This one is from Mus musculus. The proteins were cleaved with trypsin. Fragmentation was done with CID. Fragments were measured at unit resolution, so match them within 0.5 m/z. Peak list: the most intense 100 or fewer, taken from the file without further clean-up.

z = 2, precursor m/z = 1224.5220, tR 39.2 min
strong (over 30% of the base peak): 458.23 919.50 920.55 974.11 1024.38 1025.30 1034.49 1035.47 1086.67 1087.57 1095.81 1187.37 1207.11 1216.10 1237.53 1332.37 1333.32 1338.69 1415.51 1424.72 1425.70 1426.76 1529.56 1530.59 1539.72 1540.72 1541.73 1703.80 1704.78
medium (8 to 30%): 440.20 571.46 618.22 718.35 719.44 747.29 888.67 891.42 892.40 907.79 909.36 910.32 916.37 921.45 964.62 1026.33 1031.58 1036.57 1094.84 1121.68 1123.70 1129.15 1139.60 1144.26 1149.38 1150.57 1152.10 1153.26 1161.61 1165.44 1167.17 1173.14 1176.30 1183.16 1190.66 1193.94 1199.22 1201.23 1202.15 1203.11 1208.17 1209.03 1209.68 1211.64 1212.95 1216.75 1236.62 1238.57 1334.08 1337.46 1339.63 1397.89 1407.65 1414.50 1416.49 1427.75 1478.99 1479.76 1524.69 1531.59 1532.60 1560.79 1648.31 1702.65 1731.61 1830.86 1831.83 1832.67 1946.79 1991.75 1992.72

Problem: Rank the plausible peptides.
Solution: SGDQDDKYDSTSDDSNFLSVPR - almost certain

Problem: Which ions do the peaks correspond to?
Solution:
458.23 y4
571.46 y5
919.50 y8
1034.49 y9
1236.62 y11
1424.72 y13
1539.72 y14
1830.86 y16
618.22 b6
909.36 b8
1024.38 b9
1414.50 b13
1529.56 b14
1407.65 y13-NH3
891.42 b8-H2O
718.35 y6 or a7
1702.65 y15 or a16
1035.47 y9 13C
1831.83 y16 13C

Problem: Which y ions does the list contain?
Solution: y4, y5, y8, y9, y11, y13, y14 and y16.

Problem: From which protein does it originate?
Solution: Isthmin-1 (Ism1, A2ATD1), residues 163 to 184.